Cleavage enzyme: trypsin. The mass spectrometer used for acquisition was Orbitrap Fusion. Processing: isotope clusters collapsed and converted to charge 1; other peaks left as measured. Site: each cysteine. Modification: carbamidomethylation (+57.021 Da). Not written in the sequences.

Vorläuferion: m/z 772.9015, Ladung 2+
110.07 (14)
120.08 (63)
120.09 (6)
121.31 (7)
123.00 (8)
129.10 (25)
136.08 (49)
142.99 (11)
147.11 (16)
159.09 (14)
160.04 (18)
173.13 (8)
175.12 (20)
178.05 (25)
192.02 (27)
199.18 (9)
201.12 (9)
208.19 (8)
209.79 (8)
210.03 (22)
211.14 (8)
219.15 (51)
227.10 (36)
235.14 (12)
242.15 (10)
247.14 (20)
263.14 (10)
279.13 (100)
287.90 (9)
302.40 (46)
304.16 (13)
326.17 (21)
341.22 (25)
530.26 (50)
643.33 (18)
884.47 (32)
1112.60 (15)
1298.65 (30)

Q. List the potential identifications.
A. VFGEDLLQLPEER
Confidence: high

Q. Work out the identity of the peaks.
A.
120.08,Imm-F
175.12,y1
219.15,a2
247.14,b2
304.16,b3
530.26,y4
643.33,y5
884.47,y7
1112.60,b10
1298.65,y11